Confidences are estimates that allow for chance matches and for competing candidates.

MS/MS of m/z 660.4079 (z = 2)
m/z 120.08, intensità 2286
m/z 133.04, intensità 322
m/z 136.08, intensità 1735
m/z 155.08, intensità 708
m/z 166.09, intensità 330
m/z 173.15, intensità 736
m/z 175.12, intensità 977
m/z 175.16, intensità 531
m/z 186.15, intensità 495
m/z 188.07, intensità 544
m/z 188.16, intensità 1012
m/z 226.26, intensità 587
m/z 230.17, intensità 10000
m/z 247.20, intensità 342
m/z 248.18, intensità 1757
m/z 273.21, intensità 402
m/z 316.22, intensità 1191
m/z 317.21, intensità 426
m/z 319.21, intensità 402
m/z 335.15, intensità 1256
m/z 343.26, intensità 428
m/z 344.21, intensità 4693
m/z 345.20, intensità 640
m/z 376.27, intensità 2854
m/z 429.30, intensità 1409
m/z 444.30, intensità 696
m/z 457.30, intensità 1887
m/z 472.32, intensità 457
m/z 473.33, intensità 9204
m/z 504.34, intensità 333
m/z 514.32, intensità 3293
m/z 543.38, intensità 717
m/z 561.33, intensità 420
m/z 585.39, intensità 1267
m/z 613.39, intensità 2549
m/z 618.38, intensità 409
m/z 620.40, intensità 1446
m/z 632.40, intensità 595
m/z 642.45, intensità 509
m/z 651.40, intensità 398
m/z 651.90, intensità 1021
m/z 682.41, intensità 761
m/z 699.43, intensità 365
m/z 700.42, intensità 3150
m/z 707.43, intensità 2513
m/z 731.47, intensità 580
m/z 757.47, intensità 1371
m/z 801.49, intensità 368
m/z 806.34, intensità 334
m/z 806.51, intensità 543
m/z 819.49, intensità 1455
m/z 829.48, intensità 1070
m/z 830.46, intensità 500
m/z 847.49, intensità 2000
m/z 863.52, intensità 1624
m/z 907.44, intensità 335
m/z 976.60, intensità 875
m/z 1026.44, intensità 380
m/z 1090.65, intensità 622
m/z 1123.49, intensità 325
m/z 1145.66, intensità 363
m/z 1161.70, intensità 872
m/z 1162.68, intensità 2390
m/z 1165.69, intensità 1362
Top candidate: (+229.16)-NLGVSFPK(+229.16)
ID confidence: 0.99
Precursor error: -0.2 ppm; Protein match: Outer kinetochore KNL1 complex subunit KNL1 (KNL1, Q8NG31); Location: 1222-1229; Taxon: Homo sapiens; Observed mass: 1318.801 Da
Fragment annotation:
y1: 376.27
y2: 473.33
y3: 620.40
y4: 707.43
y6: 863.52
y7: 976.60
b1: 344.21
b2: 457.30
b3: 514.32
b4: 613.39
b5: 700.42
b6: 847.49
b5-H2O: 682.41
b6-H2O: 829.48
b6-NH3: 830.46
a1: 316.22
a2: 429.30
a4: 585.39
a6: 819.49
parent-H2O++: 651.40
parent-NH3++: 651.90
imm(F): 120.08
cleaved tag: 230.17

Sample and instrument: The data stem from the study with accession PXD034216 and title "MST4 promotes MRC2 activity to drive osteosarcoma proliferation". Derived from Homo sapiens. Experimental condition: strain: SaOS-2; material: osteosarcoma cells; tmt mix: MST4 overexpression and empty vector control, three replicates each. Digestion was done with trypsin. Spectra from Orbitrap Fusion, fragmentation method HCD.